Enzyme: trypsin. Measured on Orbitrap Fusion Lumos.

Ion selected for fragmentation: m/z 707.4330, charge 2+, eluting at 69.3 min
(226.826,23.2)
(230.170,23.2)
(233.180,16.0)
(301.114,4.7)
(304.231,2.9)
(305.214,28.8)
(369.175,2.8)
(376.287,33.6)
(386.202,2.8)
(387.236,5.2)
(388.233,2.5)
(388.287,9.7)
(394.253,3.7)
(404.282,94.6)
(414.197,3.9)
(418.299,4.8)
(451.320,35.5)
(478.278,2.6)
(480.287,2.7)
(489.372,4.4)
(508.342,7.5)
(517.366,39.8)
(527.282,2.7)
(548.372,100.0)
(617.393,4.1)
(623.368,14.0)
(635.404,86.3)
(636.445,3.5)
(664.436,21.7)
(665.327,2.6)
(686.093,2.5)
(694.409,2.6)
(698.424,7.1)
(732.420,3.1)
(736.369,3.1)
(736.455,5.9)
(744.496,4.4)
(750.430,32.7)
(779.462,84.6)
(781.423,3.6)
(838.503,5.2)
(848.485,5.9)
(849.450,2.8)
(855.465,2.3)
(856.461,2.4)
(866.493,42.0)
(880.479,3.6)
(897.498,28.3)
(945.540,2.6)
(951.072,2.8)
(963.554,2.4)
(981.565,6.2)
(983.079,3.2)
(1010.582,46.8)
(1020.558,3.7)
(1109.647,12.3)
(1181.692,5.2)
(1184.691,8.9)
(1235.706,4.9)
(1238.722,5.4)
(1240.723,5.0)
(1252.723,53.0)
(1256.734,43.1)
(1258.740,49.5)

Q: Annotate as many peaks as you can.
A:
305.214 intact tag
376.287 a1
404.282 b1
451.320 y1
489.372 a2
517.366 b2
548.372 y2
617.393 y3-H2O
635.404 y3
636.445 a3
664.436 b3
698.424 precursor-H2O²⁺
732.420 y4-H2O
750.430 y4
779.462 b4
838.503 a5
848.485 b5-H2O
866.493 b5
880.479 y5-NH3
897.498 y5
945.540 b6-H2O
963.554 b6
1010.582 y6

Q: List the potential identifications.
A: [TMTpro]-VLFDSPK[TMTpro] (prob. 0.99)

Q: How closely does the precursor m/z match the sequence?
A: Expected m/z 707.4335; deviation -0.7 ppm.

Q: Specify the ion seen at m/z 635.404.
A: The signal at m/z 635.404 is annotated y3: the last 3 residues (SPK), charge 1+.

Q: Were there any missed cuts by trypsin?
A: The peptide contains none.